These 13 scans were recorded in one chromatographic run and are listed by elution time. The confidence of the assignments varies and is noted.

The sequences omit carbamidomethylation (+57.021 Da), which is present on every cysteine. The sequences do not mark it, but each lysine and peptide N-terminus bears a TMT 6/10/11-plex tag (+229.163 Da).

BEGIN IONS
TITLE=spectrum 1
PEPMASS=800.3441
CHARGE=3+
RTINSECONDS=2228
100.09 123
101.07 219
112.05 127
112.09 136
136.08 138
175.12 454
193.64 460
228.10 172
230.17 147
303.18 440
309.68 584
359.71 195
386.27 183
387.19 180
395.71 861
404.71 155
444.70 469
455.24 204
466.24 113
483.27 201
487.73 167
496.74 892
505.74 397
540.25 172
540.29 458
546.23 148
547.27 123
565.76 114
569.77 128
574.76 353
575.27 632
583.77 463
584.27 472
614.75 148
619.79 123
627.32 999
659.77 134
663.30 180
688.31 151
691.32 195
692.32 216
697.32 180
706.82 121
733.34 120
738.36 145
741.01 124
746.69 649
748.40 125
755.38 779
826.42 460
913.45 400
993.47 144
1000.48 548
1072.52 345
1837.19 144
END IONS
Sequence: RYS[Phospho]GDSDSSASSAQSGPM[Oxidation]GAR (near certain)
Peak labels: 627.32 [y7-CH4SO]; 496.74 [b7-H3PO4^2]; 395.71 [b5-H3PO4^2]; 755.38 [y8-CH4SO]; 309.68 [b3-H3PO4^2]; 1000.48 [y11-CH4SO]; 584.27 [b9-H3PO4^2 13C]; 444.70 [b5^2]; 583.77 [b9-H3PO4^2]; 193.64 [b1^2]; 826.42 [y9-CH4SO]; 540.29 [y6-CH4SO]; 175.12 [y1]; 303.18 [y3]; 913.45 [y10-CH4SO]; 101.07 [immonium Q]; 483.27 [y5-CH4SO]; 691.32 [y7]; 386.27 [b1]; 540.25 [b8-H3PO4^2]; 230.17 [cleaved tag]; 136.08 [immonium Y]; 112.09 [immonium R-NH3]; 547.27 [y5]

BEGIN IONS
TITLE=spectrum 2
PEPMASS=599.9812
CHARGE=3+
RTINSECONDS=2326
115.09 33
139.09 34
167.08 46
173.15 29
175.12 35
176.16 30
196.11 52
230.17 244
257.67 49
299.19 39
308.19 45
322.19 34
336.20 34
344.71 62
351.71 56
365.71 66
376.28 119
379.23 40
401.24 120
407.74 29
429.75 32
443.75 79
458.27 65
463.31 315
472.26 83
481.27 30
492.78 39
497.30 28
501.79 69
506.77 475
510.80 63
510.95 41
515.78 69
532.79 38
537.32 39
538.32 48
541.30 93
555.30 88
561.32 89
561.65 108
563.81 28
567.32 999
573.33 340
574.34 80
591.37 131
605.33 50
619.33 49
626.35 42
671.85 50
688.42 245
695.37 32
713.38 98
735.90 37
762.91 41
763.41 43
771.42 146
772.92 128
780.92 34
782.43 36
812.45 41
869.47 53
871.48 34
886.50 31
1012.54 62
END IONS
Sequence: QRESVGGS[Phospho]PQSK (near certain)
Peak labels: 567.32 [parent-H3PO4^3]; 506.77 [b8-H3PO4^2]; 463.31 [y2]; 688.42 [y4]; 230.17 [cleaved tag]; 591.37 [y3]; 376.28 [y1]; 713.38 [b4-NH3]; 555.30 [b9-H3PO4^2]; 472.26 [b7^2]; 574.34 [y3-NH3]; 443.75 [b6^2]; 365.71 [b4^2]; 344.71 [y4^2]; 1012.54 [b8-H3PO4]; 869.47 [b6-NH3]; 619.33 [b10-H3PO4^2]; 257.67 [b2^2]; 626.35 [b3-NH3]; 812.45 [b5-NH3]; 379.23 [y5-H3PO4^2]; 871.48 [y7-H3PO4]; 322.19 [b3^2]; 336.20 [y4-NH3^2]; 886.50 [b6]; 407.74 [y6-H3PO4^2]; 497.30 [b2-NH3]

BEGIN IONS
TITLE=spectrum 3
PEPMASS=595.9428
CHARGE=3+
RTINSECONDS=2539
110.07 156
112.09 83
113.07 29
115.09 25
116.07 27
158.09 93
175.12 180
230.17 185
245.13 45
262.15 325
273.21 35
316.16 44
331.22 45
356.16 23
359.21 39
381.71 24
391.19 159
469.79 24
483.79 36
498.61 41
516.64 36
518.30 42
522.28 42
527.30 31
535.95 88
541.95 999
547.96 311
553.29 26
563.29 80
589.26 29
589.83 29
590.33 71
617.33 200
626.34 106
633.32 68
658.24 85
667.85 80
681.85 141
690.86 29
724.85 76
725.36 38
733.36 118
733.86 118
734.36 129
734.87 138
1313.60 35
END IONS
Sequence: EYSKS[Phospho]M[Oxidation]DESR (very likely)
Peak labels: 262.15 [y2]; 230.17 [cleaved tag]; 175.12 [y1]; 391.19 [y3]; 158.09 [y1-NH3]; 112.09 [immonium R-NH3]; 563.29 [parent-H3PO4^3]; 245.13 [y2-NH3]; 331.22 [a1]; 518.30 [b5-H3PO4^2]; 522.28 [b2]; 359.21 [b1]; 483.79 [b4^2]; 589.26 [y7^2]

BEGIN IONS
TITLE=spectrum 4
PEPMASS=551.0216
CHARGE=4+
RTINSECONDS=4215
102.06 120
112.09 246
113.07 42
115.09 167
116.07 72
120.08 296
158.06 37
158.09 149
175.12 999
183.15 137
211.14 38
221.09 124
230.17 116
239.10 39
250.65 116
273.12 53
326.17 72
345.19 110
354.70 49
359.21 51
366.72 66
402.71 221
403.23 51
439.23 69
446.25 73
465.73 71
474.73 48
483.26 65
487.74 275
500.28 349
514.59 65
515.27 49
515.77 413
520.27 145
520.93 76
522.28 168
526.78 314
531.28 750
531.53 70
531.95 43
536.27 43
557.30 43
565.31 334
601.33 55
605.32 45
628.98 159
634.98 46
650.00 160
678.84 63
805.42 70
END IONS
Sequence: ESSRDTS[Phospho]PARGFTPLDR (likely) / ESSRDT[Phospho]SPARGFTPLDR (long shot)
The peaks do not settle the modification site.
Peak labels (best match): 175.12 [y1]; 500.28 [y4]; 565.31 [y10^2]; 120.08 [immonium F]; 487.74 [b7-H3PO4^2]; 112.09 [immonium R-NH3]; 402.71 [b5^2]; 158.09 [y1-NH3]; 183.15 [internal-PL-CO]; 102.06 [immonium E]; 230.17 [cleaved tag]; 250.65 [y4^2]; 345.19 [b4^2]; 446.25 [b2]; 326.17 [internal-PLD]; 805.42 [y7]; 483.26 [y4-NH3]; 601.33 [y5]; 273.12 [y2-NH3]; 403.23 [y3]; 359.21 [b1]; 515.27 [b3-H2O]; 536.27 [b8-H3PO4^2]; 211.14 [internal-PL]

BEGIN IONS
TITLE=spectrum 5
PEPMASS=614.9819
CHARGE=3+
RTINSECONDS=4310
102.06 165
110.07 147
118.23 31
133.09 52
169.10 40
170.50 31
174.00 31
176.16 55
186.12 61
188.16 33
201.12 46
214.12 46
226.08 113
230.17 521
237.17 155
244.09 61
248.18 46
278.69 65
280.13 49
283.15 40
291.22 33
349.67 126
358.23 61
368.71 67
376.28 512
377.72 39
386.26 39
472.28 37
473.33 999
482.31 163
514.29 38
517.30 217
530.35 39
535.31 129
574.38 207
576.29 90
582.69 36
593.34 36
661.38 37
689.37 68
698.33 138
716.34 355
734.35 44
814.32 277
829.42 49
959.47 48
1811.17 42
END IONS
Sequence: AGSS[Phospho]SDLENVTPK (toss-up) / AGSSS[Phospho]DLENVTPK (long shot) / AGS[Phospho]SSDLENVTPK (long shot)
The peaks do not settle the modification site.
Peak labels (best match): 473.33 [y2]; 230.17 [cleaved tag]; 376.28 [y1]; 716.34 [b6-H3PO4]; 814.32 [b6]; 574.38 [y3]; 102.06 [immonium E]; 237.17 [y2^2]; 226.08 [internal-EN-H2O]; 278.69 [y3-H2O^2]; 186.12 [internal-NV-CO]; 244.09 [internal-EN]; 358.23 [b2]; 829.42 [b7-H3PO4]; 214.12 [internal-NV]; 201.12 [internal-VT]; 734.35 [y11-H2O^2]; 514.29 [b4-H3PO4]

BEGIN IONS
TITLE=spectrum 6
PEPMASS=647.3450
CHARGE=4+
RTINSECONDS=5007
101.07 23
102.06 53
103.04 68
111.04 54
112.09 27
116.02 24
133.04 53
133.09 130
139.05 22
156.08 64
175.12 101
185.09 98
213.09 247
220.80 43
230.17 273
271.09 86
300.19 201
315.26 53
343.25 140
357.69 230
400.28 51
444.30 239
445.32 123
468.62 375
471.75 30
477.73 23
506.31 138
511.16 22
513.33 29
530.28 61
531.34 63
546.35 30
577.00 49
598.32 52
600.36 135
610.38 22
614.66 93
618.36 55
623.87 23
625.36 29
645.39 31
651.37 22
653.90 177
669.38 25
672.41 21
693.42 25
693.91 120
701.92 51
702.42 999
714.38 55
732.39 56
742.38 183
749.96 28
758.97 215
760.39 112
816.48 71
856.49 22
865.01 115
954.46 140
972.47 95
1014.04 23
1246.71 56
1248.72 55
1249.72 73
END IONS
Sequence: LTSS[Phospho]CPDLPSQSDKKR (very likely) / LTS[Phospho]SCPDLPSQSDKKR (long shot)
The peaks do not settle the modification site.
Peak labels (best match): 702.42 [y8^2]; 468.62 [y8^3]; 230.17 [cleaved tag]; 213.09 [internal-PD]; 444.30 [b2]; 758.97 [y9^2]; 653.90 [y7^2]; 343.25 [b1]; 506.31 [y9^3]; 600.36 [b4-H3PO4]; 445.32 [y3^2]; 693.91 [y8-NH3^2]; 865.01 [y11^2]; 760.39 [b5-H3PO4]; 175.12 [y1]; 185.09 [internal-PS]; 972.47 [b7-H3PO4]; 816.48 [y10^2]; 531.34 [b3]; 133.04 [immonium C(cam)]; 315.26 [a1]; 577.00 [y11^3]; 645.39 [y7-NH3^2]; 546.35 [y5^2]; 513.33 [b3-H2O]; 749.96 [y9-H2O^2]; 112.09 [immonium R-NH3]; 693.42 [y8-H2O^2]; 101.07 [immonium Q]; 856.49 [y11-NH3^2]; 610.38 [y6^2]

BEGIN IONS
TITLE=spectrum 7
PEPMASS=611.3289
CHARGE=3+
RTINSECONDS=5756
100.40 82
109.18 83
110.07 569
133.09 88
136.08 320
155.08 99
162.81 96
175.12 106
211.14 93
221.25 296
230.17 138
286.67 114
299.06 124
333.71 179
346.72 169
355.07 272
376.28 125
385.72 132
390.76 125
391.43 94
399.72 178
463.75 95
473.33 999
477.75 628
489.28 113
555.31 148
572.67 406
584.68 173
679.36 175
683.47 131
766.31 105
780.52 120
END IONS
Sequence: GREPESS[Phospho]PPLPK (very likely) / GREPES[Phospho]SPPLPK (long shot)
The peaks do not settle the modification site.
Peak labels (best match): 473.33 [y2]; 477.75 [b7-H3PO4^2]; 399.72 [b5^2]; 555.31 [b3-NH3]; 230.17 [cleaved tag]; 683.47 [y4]; 390.76 [y5^2]; 376.28 [y1]; 780.52 [y5]; 286.67 [b3^2]

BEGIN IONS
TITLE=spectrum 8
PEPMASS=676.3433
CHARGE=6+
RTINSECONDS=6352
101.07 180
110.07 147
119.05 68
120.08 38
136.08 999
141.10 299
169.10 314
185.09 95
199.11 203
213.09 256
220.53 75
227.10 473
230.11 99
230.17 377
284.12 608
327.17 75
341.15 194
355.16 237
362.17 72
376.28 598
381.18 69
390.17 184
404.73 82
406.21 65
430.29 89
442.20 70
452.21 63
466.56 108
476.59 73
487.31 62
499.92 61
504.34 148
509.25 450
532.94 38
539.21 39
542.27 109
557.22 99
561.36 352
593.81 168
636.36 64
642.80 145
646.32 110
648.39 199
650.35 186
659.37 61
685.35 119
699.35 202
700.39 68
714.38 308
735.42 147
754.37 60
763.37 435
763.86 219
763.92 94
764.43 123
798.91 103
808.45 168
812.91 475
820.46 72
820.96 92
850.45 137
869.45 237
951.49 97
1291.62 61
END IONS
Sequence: SLHTAS[Phospho]PSHGIQVLPEYLPADAPAPDQTDSSGQK (toss-up) / SLHT[Phospho]ASPSHGIQVLPEYLPADAPAPDQTDSSGQK (toss-up)
The peaks do not settle the modification site.
Peak labels (best match): 136.08 [immonium Y]; 284.12 [internal-PAD]; 376.28 [y1]; 812.91 [b13^2]; 227.10 [internal-PE]; 509.25 [b12^3]; 763.37 [b12^2]; 230.17 [cleaved tag]; 561.36 [y3]; 169.10 [internal-PA]; 714.38 [b12-H3PO4^2]; 141.10 [internal-PA-CO]; 213.09 [internal-PD]; 869.45 [b14^2]; 355.16 [internal-PADA]; 199.11 [internal-PE-CO]; 699.35 [b11^2]; 648.39 [y4]; 341.15 [internal-PDQ]; 650.35 [b11-H3PO4^2]; 390.17 [internal-PEY]; 101.07 [immonium Q]; 593.81 [b10-H3PO4^2]; 808.45 [b6-H3PO4]; 504.34 [y2]; 735.42 [y5]; 110.07 [immonium H]; 642.80 [b10^2]; 850.45 [y6]; 764.43 [b13-H3PO4^2 13C]; 646.32 [y10^2]; 542.27 [b13^3]; 466.56 [b11^3]; 557.22 [internal-PDQTD]; 230.11 [internal-QT]; 951.49 [y7]; 185.09 [internal-PS]; 763.92 [b13-H3PO4^2]; 820.96 [b14-H3PO4^2 13C]; 430.29 [b2]; 404.73 [b6-H3PO4^2]; 820.46 [b14-H3PO4^2]; 442.20 [internal-PDQT]; 381.18 [internal-PAPD]; 452.21 [internal-PADAP]; 487.31 [y2-NH3]; 754.37 [b12-H2O^2]

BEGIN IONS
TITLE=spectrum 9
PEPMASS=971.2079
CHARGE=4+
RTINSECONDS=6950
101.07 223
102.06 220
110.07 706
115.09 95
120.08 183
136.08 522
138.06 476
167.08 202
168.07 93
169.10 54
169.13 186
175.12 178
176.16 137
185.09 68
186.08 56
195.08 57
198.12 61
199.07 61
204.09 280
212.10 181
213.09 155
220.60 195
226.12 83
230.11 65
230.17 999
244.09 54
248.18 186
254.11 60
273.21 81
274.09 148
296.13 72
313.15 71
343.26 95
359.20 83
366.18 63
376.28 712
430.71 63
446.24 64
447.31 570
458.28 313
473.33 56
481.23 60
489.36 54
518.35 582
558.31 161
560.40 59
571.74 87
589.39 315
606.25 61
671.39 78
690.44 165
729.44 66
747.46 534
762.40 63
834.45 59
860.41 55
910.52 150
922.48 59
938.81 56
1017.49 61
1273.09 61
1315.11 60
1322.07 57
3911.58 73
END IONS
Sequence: LDGS[Phospho]M[Oxidation]ETTSEIVDSASHDCPLATQTYGTAAAK (very likely)
Peak labels: 230.17 [cleaved tag]; 376.28 [y1]; 110.07 [immonium H]; 518.35 [y3]; 447.31 [y2]; 747.46 [y6]; 136.08 [immonium Y]; 589.39 [y4]; 458.28 [b2]; 101.07 [immonium Q]; 102.06 [immonium E]; 212.10 [internal-TQ-H2O]; 690.44 [y5]; 910.52 [y7]; 343.26 [b1]; 729.44 [y6-H2O]; 230.11 [internal-TQ]; 860.41 [b6-H3PO4]

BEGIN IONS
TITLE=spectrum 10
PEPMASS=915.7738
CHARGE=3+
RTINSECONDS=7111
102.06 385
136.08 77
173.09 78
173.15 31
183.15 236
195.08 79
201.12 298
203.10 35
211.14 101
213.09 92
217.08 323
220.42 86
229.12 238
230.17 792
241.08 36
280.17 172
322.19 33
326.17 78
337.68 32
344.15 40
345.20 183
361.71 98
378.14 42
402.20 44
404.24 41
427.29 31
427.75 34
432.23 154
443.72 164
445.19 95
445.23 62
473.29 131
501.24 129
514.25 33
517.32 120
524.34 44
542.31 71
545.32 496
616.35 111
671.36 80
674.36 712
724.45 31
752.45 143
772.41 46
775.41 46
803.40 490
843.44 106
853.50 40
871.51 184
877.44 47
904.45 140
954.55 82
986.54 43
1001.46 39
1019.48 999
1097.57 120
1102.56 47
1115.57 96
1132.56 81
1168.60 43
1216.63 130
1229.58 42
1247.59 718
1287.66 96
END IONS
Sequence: DSLEETDIDIATEDKS[Phospho]PIDT (very likely)
Peak labels: 1019.48 [b7]; 230.17 [cleaved tag]; 1247.59 [b9]; 674.36 [b4]; 545.32 [b3]; 803.40 [b5]; 102.06 [y1-H2O]; 217.08 [y2-H2O]; 201.12 [internal-SL]; 229.12 [internal-DI]; 183.15 [internal-PI-CO]; 871.51 [y6-H3PO4]; 345.20 [b1]; 432.23 [b2]; 904.45 [b6]; 473.29 [internal-DK]; 1216.63 [y9-H3PO4]; 517.32 [a3]; 211.14 [internal-PI]; 1115.57 [y8-H3PO4]; 1287.66 [y10-H3PO4]; 445.19 [internal-TDID]; 1132.56 [b8]; 173.09 [internal-AT]; 326.17 [internal-PID]; 445.23 [y4]; 775.41 [a5]; 986.54 [y7-H3PO4]; 1229.58 [b9-H2O]; 378.14 [internal-S[Phospho]PI]; 404.24 [a2]; 344.15 [internal-DID]; 1001.46 [b7-H2O]; 514.25 [y5-H3PO4]

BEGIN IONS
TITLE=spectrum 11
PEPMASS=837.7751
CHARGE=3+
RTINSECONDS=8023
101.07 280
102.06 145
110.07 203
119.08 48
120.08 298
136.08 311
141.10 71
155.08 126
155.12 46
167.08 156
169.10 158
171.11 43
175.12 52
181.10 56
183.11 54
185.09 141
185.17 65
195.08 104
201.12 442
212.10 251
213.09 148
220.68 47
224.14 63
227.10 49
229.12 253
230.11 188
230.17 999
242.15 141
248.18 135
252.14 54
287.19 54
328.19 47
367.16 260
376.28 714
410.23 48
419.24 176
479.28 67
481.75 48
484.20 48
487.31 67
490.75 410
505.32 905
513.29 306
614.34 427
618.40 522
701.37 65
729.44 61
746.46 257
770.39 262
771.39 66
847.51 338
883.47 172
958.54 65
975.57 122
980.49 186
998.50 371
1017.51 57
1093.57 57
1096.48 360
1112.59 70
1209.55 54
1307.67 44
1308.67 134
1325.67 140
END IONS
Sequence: GPETSS[Phospho]LDLVDIQTQLEK (very likely)
Peak labels: 230.17 [cleaved tag]; 505.32 [y2]; 376.28 [y1]; 618.40 [y3]; 201.12 [internal-LD-CO]; 614.34 [b4]; 998.50 [b8-H3PO4]; 1096.48 [b8]; 847.51 [y5]; 513.29 [b3]; 101.07 [immonium Q]; 770.39 [b6-H3PO4]; 746.46 [y4]; 229.12 [internal-LD]; 212.10 [internal-QT-H2O]; 230.11 [internal-QT]; 883.47 [b7-H3PO4]; 102.06 [immonium E]; 242.15 [internal-IQ]; 1325.67 [b11-H3PO4]; 975.57 [y6]; 479.28 [y6-H2O^2]; 487.31 [y2-H2O]; 701.37 [b5]; 958.54 [y6-NH3]; 729.44 [y4-NH3]; 287.19 [b1]; 1209.55 [b9]; 227.10 [internal-PE]; 328.19 [internal-DLV]

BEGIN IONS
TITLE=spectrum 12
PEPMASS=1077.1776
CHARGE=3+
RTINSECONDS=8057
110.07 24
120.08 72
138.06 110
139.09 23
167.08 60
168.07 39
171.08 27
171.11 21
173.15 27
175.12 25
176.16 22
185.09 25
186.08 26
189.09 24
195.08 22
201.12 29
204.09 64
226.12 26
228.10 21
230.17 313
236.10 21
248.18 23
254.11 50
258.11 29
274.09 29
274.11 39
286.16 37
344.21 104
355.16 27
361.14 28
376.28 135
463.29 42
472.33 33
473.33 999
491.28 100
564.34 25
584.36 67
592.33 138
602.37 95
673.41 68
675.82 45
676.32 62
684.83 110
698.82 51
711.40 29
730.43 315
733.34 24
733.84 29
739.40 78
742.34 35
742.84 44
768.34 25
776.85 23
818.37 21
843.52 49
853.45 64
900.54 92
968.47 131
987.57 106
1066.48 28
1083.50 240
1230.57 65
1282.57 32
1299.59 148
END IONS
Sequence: NFTFNDDFS[Phospho]PSSTSSADLSGLGAEPK (very likely)
Peak labels: 473.33 [y2]; 730.43 [y5]; 230.17 [cleaved tag]; 1083.50 [b7]; 1299.59 [b9-H3PO4]; 592.33 [b3]; 376.28 [y1]; 968.47 [b6]; 987.57 [y8]; 344.21 [b1]; 491.28 [b2]; 602.37 [y3]; 900.54 [y7]; 739.40 [b4]; 120.08 [immonium F]; 673.41 [y4]; 584.36 [y3-H2O]; 1230.57 [b8]; 853.45 [b5]; 167.08 [internal-PS-H2O]; 843.52 [y6]; 463.29 [a2]; 274.11 [internal-SAD]; 711.40 [a4]; 201.12 [internal-LS]; 258.11 [internal-GAE]; 1066.48 [b7-NH3]; 361.14 [internal-SSAD]; 355.16 [internal-GAEP]; 171.08 [internal-ST-H2O]; 185.09 [internal-PS]; 564.34 [a3]; 189.09 [internal-ST]; 171.11 [internal-GL]

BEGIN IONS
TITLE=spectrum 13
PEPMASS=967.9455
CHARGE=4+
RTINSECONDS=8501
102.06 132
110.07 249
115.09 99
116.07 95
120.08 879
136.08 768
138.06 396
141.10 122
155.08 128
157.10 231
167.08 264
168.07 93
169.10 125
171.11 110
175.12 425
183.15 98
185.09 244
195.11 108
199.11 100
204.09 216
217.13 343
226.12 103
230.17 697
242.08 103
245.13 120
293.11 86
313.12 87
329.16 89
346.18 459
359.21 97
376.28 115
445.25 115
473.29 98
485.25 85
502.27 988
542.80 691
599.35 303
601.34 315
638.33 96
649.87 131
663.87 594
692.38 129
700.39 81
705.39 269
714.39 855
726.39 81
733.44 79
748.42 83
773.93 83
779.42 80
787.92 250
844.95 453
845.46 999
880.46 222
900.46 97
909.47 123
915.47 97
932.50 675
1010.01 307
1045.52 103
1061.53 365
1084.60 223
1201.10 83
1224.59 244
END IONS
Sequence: ERPPFIDLETFNAGSDAGSDS[Phospho]EYESPFVGVGNR (toss-up) / ERPPFIDLETFNAGSDAGS[Phospho]DSEYESPFVGVGNR (toss-up)
The peaks do not settle the modification site.
Peak labels (best match): 845.46 [y8]; 502.27 [y5]; 120.08 [immonium F]; 714.39 [b10^2]; 136.08 [immonium Y]; 230.17 [cleaved tag]; 542.80 [b7^2]; 932.50 [y9]; 663.87 [b9^2]; 346.18 [y3]; 844.95 [b12^2]; 175.12 [y1]; 1061.53 [y10]; 217.13 [internal-PF-CO]; 601.34 [y6]; 1010.01 [b16^2]; 599.35 [b8^2]; 705.39 [b10-H2O^2]; 167.08 [internal-SP-H2O]; 787.92 [b11^2]; 1224.59 [y11]; 185.09 [internal-SP]; 157.10 [internal-VG]; 1084.60 [b7]; 880.46 [b13^2]; 102.06 [immonium E]; 245.13 [internal-PF]; 445.25 [y4]; 195.11 [internal-PP]; 1045.52 [b17^2]; 900.46 [b14-NH3^2]; 359.21 [b1]; 915.47 [y9-NH3]; 329.16 [y3-NH3]; 293.11 [internal-EY]; 485.25 [y5-NH3]; 748.42 [y7]; 779.42 [b11-NH3^2]

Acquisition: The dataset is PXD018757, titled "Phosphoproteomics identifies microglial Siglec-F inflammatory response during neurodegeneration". Species: Mus musculus. Conditions of this sample: method: TMT labelled, phosphopeptide enrichment, LC-MS/MS. The enzyme used for digestion was trypsin. MS2 fragmentation method: HCD.